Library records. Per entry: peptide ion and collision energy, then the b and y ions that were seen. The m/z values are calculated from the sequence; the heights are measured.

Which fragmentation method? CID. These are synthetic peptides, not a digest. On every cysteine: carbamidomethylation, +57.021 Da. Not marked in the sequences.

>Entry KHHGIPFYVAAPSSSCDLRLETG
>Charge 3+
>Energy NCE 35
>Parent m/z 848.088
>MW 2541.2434
│ m/z (Th) │ relative abundance % │ annotation │
│ 266.161 │ 1 │ b_2 │
│ 287.166 │ 1 │ b_5++ │
│ 288.161 │ 1 │ y_5++ │
│ 306.130 │ 1 │ y_3 │
│ 402.217 │ 1 │ y_7++ │
│ 403.220 │ 1 │ b_3 │
│ 409.227 │ 1 │ b_7++ │
│ 419.214 │ 1 │ y_4 │
│ 460.242 │ 1 │ b_4 │
│ 482.232 │ 1 │ y_8++ │
│ 490.759 │ 2 │ b_8++ │
│ 540.293 │ 11 │ b_9++ │
│ 569.264 │ 1 │ y_10++ │
│ 573.326 │ 14 │ b_5 │
│ 575.315 │ 23 │ y_5 │
│ 575.811 │ 23 │ b_10++ │
│ 611.330 │ 100 │ b_11++ │
│ 612.780 │ 15 │ y_11++ │
│ 659.856 │ 9 │ b_12++ │
│ 661.306 │ 52 │ y_12++ │
│ 670.378 │ 2 │ b_6 │
│ 688.399 │ 8 │ y_6 │
│ 696.825 │ 13 │ y_13++ │
│ 703.372 │ 6 │ b_13++ │
│ 732.343 │ 4 │ y_14++ │
│ 746.888 │ 17 │ b_14++ │
│ 781.878 │ 5 │ y_15++ │
│ 790.404 │ 10 │ b_15++ │
│ 803.426 │ 5 │ y_7 │
│ 817.447 │ 7 │ b_7 │
│ 863.409 │ 1 │ y_16++ │
│ 870.420 │ 3 │ b_16++ │
│ 927.933 │ 8 │ b_17++ │
│ 963.456 │ 6 │ y_8 │
│ 980.510 │ 2 │ b_8 │
│ 984.475 │ 16 │ b_18++ │
│ 985.470 │ 14 │ y_18++ │
│ 1050.488 │ 7 │ y_9 │
│ 1062.526 │ 21 │ b_19++ │
│ 1070.523 │ 2 │ y_20++ │
│ 1079.578 │ 4 │ b_9 │
│ 1119.068 │ 11 │ b_20++ │
│ 1137.521 │ 5 │ y_10 │
│ 1139.052 │ 5 │ y_21++ │
│ 1150.616 │ 6 │ b_10 │
│ 1183.589 │ 25 │ b_21++ │
│ 1207.582 │ 3 │ y_22++ │
│ 1221.653 │ 22 │ b_11 │
│ 1224.552 │ 4 │ y_11 │
│ 1318.705 │ 1 │ b_12 │
│ 1321.605 │ 41 │ y_12 │
│ 1392.642 │ 5 │ y_13 │
│ 1405.738 │ 1 │ b_13 │
│ 1463.679 │ 2 │ y_14 │
│ 1492.770 │ 1 │ b_14 │
│ 1562.748 │ 1 │ y_15 │
│ 1579.802 │ 1 │ b_15 │
│ 1969.932 │ 1 │ y_18 │
//

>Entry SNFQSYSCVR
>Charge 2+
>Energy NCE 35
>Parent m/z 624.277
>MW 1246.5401
│ m/z (Th) │ relative abundance % │ annotation │
│ 175.119 │ 1 │ y_1 │
│ 202.082 │ 14 │ b_2 │
│ 274.187 │ 8 │ y_2 │
│ 349.151 │ 24 │ b_3 │
│ 386.176 │ 1 │ y_6++ │
│ 434.218 │ 25 │ y_3 │
│ 450.206 │ 2 │ y_7++ │
│ 477.209 │ 20 │ b_4 │
│ 521.250 │ 68 │ y_4 │
│ 523.740 │ 68 │ y_8++ │
│ 564.241 │ 18 │ b_5 │
│ 580.761 │ 4 │ y_9++ │
│ 684.313 │ 47 │ y_5 │
│ 727.305 │ 16 │ b_6 │
│ 771.345 │ 100 │ y_6 │
│ 814.337 │ 7 │ b_7 │
│ 899.404 │ 52 │ y_7 │
│ 974.367 │ 4 │ b_8 │
│ 1046.472 │ 28 │ y_8 │
│ 1073.436 │ 14 │ b_9 │
//

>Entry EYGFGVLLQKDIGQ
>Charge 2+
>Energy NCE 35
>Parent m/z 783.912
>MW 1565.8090
│ m/z (Th) │ relative abundance % │ annotation │
│ 293.113 │ 2 │ b_2 │
│ 317.182 │ 4 │ y_3 │
│ 350.135 │ 3 │ b_3 │
│ 401.227 │ 3 │ y_7++ │
│ 432.209 │ 2 │ y_4 │
│ 497.203 │ 4 │ b_4 │
│ 507.303 │ 1 │ y_9++ │
│ 554.225 │ 6 │ b_5 │
│ 560.304 │ 22 │ y_5 │
│ 568.311 │ 4 │ b_10++ │
│ 609.348 │ 10 │ y_11++ │
│ 625.824 │ 15 │ b_11++ │
│ 653.293 │ 30 │ b_6 │
│ 682.366 │ 25 │ b_12++ │
│ 688.362 │ 37 │ y_6 │
│ 710.877 │ 16 │ b_13++ │
│ 719.390 │ 17 │ y_13++ │
│ 766.377 │ 100 │ b_7 │
│ 801.446 │ 28 │ y_7 │
│ 879.461 │ 12 │ b_8 │
│ 914.531 │ 41 │ y_8 │
│ 1007.520 │ 11 │ b_9 │
│ 1013.599 │ 7 │ y_9 │
│ 1070.620 │ 20 │ y_10 │
│ 1135.615 │ 4 │ b_10 │
│ 1217.689 │ 2 │ y_11 │
│ 1250.642 │ 8 │ b_11 │
│ 1274.710 │ 5 │ y_12 │
│ 1363.726 │ 31 │ b_12 │
│ 1420.747 │ 15 │ b_13 │
//

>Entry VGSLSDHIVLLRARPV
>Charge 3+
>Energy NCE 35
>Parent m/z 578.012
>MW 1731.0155
│ m/z (Th) │ relative abundance % │ annotation │
│ 186.124 │ 1 │ y_3++ │
│ 215.139 │ 1 │ y_2 │
│ 221.642 │ 1 │ y_4++ │
│ 244.129 │ 3 │ b_3 │
│ 299.693 │ 1 │ y_5++ │
│ 356.235 │ 1 │ y_6++ │
│ 357.213 │ 1 │ b_4 │
│ 371.240 │ 1 │ y_3 │
│ 405.211 │ 1 │ b_8++ │
│ 412.777 │ 3 │ y_7++ │
│ 442.277 │ 1 │ y_4 │
│ 444.245 │ 1 │ b_5 │
│ 462.311 │ 5 │ y_8++ │
│ 518.853 │ 6 │ y_9++ │
│ 559.272 │ 3 │ b_6 │
│ 567.830 │ 1 │ b_11++ │
│ 587.383 │ 13 │ y_10++ │
│ 598.378 │ 1 │ y_5 │
│ 644.896 │ 15 │ y_11++ │
│ 645.880 │ 13 │ b_12++ │
│ 681.399 │ 1 │ b_13++ │
│ 688.412 │ 100 │ y_12++ │
│ 696.331 │ 1 │ b_7 │
│ 711.462 │ 1 │ y_6 │
│ 744.954 │ 31 │ y_13++ │
│ 759.449 │ 1 │ b_14++ │
│ 788.470 │ 40 │ y_14++ │
│ 807.976 │ 8 │ b_15++ │
│ 809.415 │ 4 │ b_8 │
│ 816.981 │ 62 │ y_15++ │
│ 824.547 │ 1 │ y_7 │
│ 908.484 │ 1 │ b_9 │
│ 923.615 │ 1 │ y_8 │
│ 1021.568 │ 1 │ b_10 │
│ 1036.699 │ 1 │ y_9 │
│ 1134.652 │ 1 │ b_11 │
│ 1575.933 │ 1 │ y_14 │
//

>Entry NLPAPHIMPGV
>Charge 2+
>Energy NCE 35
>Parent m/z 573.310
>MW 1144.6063
│ m/z (Th) │ relative abundance % │ annotation │
│ 175.108 │ 1 │ y_2 │
│ 228.134 │ 14 │ b_2 │
│ 272.160 │ 15 │ y_3 │
│ 325.187 │ 1 │ b_3 │
│ 327.176 │ 1 │ y_6++ │
│ 372.214 │ 1 │ b_7++ │
│ 396.224 │ 1 │ b_4 │
│ 403.201 │ 4 │ y_4 │
│ 411.221 │ 1 │ y_8++ │
│ 437.734 │ 1 │ b_8++ │
│ 459.747 │ 100 │ y_9++ │
│ 486.260 │ 1 │ b_9++ │
│ 493.277 │ 1 │ b_5 │
│ 514.771 │ 9 │ b_10++ │
│ 516.285 │ 7 │ y_5 │
│ 516.289 │ 7 │ y_10++ │
│ 630.336 │ 1 │ b_6 │
│ 653.344 │ 1 │ y_6 │
│ 743.420 │ 5 │ b_7 │
│ 750.397 │ 2 │ y_7 │
│ 821.434 │ 1 │ y_8 │
│ 874.460 │ 17 │ b_8 │
│ 918.487 │ 67 │ y_9 │
│ 971.513 │ 1 │ b_9 │
│ 1028.535 │ 1 │ b_10 │
│ 1031.571 │ 1 │ y_10 │
//

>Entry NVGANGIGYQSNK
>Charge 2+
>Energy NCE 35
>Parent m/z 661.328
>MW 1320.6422
│ m/z (Th) │ relative abundance % │ annotation │
│ 214.119 │ 16 │ b_2 │
│ 261.156 │ 3 │ y_2 │
│ 271.140 │ 9 │ b_3 │
│ 342.177 │ 11 │ b_4 │
│ 348.188 │ 18 │ y_3 │
│ 405.211 │ 1 │ y_7++ │
│ 433.722 │ 1 │ y_8++ │
│ 456.220 │ 9 │ b_5 │
│ 476.246 │ 19 │ y_4 │
│ 513.242 │ 2 │ b_6 │
│ 526.262 │ 1 │ y_10++ │
│ 554.773 │ 25 │ y_11++ │
│ 604.307 │ 8 │ y_12++ │
│ 626.326 │ 24 │ b_7 │
│ 639.310 │ 18 │ y_5 │
│ 683.347 │ 1 │ b_8 │
│ 696.331 │ 98 │ y_6 │
│ 809.415 │ 12 │ y_7 │
│ 846.410 │ 7 │ b_9 │
│ 866.437 │ 33 │ y_8 │
│ 974.469 │ 10 │ b_10 │
│ 980.480 │ 39 │ y_9 │
│ 1051.517 │ 11 │ y_10 │
│ 1061.501 │ 3 │ b_11 │
│ 1108.538 │ 100 │ y_11 │
│ 1175.544 │ 4 │ b_12 │
//

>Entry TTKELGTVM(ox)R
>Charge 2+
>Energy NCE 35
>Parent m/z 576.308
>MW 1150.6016
│ m/z (Th) │ relative abundance % │ annotation │
│ 175.119 │ 4 │ y_1 │
│ 203.103 │ 2 │ b_2 │
│ 287.166 │ 1 │ b_5++ │
│ 290.150 │ 1 │ y_5++ │
│ 322.154 │ 4 │ y_2 │
│ 331.198 │ 8 │ b_3 │
│ 411.213 │ 1 │ y_7++ │
│ 415.735 │ 1 │ b_8++ │
│ 421.223 │ 5 │ y_3 │
│ 460.240 │ 30 │ b_4 │
│ 475.260 │ 100 │ y_8++ │
│ 489.252 │ 1 │ b_9++ │
│ 522.270 │ 15 │ y_4 │
│ 525.784 │ 12 │ y_9++ │
│ 579.292 │ 2 │ y_5 │
│ 630.346 │ 3 │ b_6 │
│ 692.376 │ 55 │ y_6 │
│ 731.393 │ 2 │ b_7 │
│ 821.419 │ 59 │ y_7 │
│ 830.462 │ 2 │ b_8 │
│ 949.514 │ 10 │ y_8 │
│ 977.497 │ 3 │ b_9 │
//

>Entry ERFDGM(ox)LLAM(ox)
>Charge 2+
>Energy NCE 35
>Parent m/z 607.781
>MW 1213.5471
│ m/z (Th) │ relative abundance % │ annotation │
│ 166.053 │ 1 │ y_1 │
│ 237.090 │ 58 │ y_2 │
│ 286.151 │ 3 │ b_2 │
│ 303.138 │ 1 │ b_5++ │
│ 350.174 │ 20 │ y_3 │
│ 376.655 │ 1 │ b_6++ │
│ 433.197 │ 5 │ b_7++ │
│ 433.219 │ 5 │ b_3 │
│ 463.258 │ 18 │ y_4 │
│ 489.739 │ 9 │ b_8++ │
│ 525.258 │ 19 │ b_9++ │
│ 543.260 │ 4 │ y_9++ │
│ 548.246 │ 8 │ b_4 │
│ 667.315 │ 5 │ y_6 │
│ 752.303 │ 16 │ b_6 │
│ 782.342 │ 2 │ y_7 │
│ 865.387 │ 30 │ b_7 │
│ 929.411 │ 5 │ y_8 │
│ 978.471 │ 100 │ b_8 │
│ 1049.508 │ 72 │ b_9 │
│ 1085.512 │ 1 │ y_9 │
//

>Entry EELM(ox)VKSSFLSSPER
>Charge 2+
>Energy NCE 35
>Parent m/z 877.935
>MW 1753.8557
│ m/z (Th) │ relative abundance % │ annotation │
│ 259.092 │ 1 │ b_2 │
│ 304.162 │ 1 │ y_2 │
│ 372.177 │ 8 │ b_3 │
│ 401.214 │ 11 │ y_3 │
│ 417.207 │ 1 │ b_7++ │
│ 418.219 │ 1 │ y_7++ │
│ 488.246 │ 15 │ y_4 │
│ 505.251 │ 3 │ y_9++ │
│ 519.212 │ 6 │ b_4 │
│ 534.258 │ 1 │ b_9++ │
│ 569.299 │ 6 │ y_10++ │
│ 575.278 │ 25 │ y_5 │
│ 618.280 │ 12 │ b_5 │
│ 634.316 │ 1 │ b_11++ │
│ 677.832 │ 1 │ b_12++ │
│ 688.362 │ 18 │ y_6 │
│ 692.350 │ 21 │ y_12++ │
│ 726.358 │ 1 │ b_13++ │
│ 746.375 │ 4 │ b_6 │
│ 748.893 │ 84 │ y_13++ │
│ 813.414 │ 32 │ y_14++ │
│ 833.407 │ 22 │ b_7 │
│ 835.431 │ 16 │ y_7 │
│ 920.439 │ 3 │ b_8 │
│ 922.463 │ 30 │ y_8 │
│ 1009.495 │ 100 │ y_9 │
│ 1067.508 │ 4 │ b_9 │
│ 1137.590 │ 59 │ y_10 │
│ 1180.592 │ 4 │ b_10 │
│ 1236.658 │ 24 │ y_11 │
│ 1267.624 │ 4 │ b_11 │
│ 1354.656 │ 4 │ b_12 │
│ 1383.694 │ 4 │ y_12 │
│ 1451.709 │ 1 │ b_13 │
│ 1496.778 │ 1 │ y_13 │
│ 1580.751 │ 5 │ b_14 │
│ 1625.820 │ 1 │ y_14 │
//

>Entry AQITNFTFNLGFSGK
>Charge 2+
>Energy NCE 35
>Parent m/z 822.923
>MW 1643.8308
│ m/z (Th) │ relative abundance % │ annotation │
│ 291.166 │ 14 │ y_3 │
│ 313.187 │ 9 │ b_3 │
│ 414.235 │ 8 │ b_4 │
│ 435.229 │ 1 │ y_8++ │
│ 438.235 │ 16 │ y_4 │
│ 485.753 │ 1 │ y_9++ │
│ 495.256 │ 42 │ y_5 │
│ 528.278 │ 6 │ b_5 │
│ 559.287 │ 2 │ y_10++ │
│ 608.340 │ 20 │ y_6 │
│ 616.309 │ 2 │ y_11++ │
│ 666.833 │ 2 │ y_12++ │
│ 675.346 │ 26 │ b_6 │
│ 722.383 │ 36 │ y_7 │
│ 723.375 │ 29 │ y_13++ │
│ 776.394 │ 11 │ b_7 │
│ 787.404 │ 4 │ y_14++ │
│ 869.452 │ 47 │ y_8 │
│ 923.462 │ 11 │ b_8 │
│ 970.499 │ 100 │ y_9 │
│ 1037.505 │ 8 │ b_9 │
│ 1117.568 │ 56 │ y_10 │
│ 1150.589 │ 27 │ b_10 │
│ 1207.611 │ 12 │ b_11 │
│ 1231.611 │ 46 │ y_11 │
│ 1332.658 │ 74 │ y_12 │
│ 1354.679 │ 16 │ b_12 │
│ 1441.711 │ 6 │ b_13 │
│ 1445.742 │ 31 │ y_13 │
│ 1498.733 │ 2 │ b_14 │
│ 1573.801 │ 1 │ y_14 │
//

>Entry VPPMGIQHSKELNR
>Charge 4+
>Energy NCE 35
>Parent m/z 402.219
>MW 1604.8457
│ m/z (Th) │ relative abundance % │ annotation │
│ 145.085 │ 1 │ y_2++ │
│ 175.119 │ 1 │ y_1 │
│ 197.128 │ 6 │ b_2 │
│ 220.466 │ 1 │ y_5+++ │
│ 249.477 │ 1 │ y_6+++ │
│ 266.148 │ 1 │ y_4++ │
│ 289.162 │ 1 │ y_2 │
│ 294.181 │ 1 │ b_3 │
│ 295.163 │ 1 │ y_7+++ │
│ 337.849 │ 1 │ y_8+++ │
│ 359.195 │ 1 │ b_10+++ │
│ 373.711 │ 2 │ y_6++ │
│ 394.551 │ 1 │ y_10+++ │
│ 425.222 │ 1 │ b_4 │
│ 430.726 │ 1 │ b_8++ │
│ 438.231 │ 1 │ y_11+++ │
│ 439.904 │ 1 │ b_12+++ │
│ 442.241 │ 1 │ y_7++ │
│ 470.582 │ 100 │ y_12+++ │
│ 474.242 │ 1 │ b_9++ │
│ 482.243 │ 2 │ b_5 │
│ 506.270 │ 1 │ y_8++ │
│ 531.289 │ 1 │ y_4 │
│ 538.289 │ 1 │ b_10++ │
│ 591.323 │ 3 │ y_10++ │
│ 595.327 │ 1 │ b_6 │
│ 602.811 │ 1 │ b_11++ │
│ 656.843 │ 1 │ y_11++ │
│ 659.353 │ 1 │ b_12++ │
│ 659.383 │ 1 │ y_5 │
│ 705.370 │ 1 │ y_12++ │
│ 716.374 │ 1 │ b_13++ │
│ 723.386 │ 1 │ b_7 │
│ 746.416 │ 1 │ y_6 │
│ 860.445 │ 1 │ b_8 │
//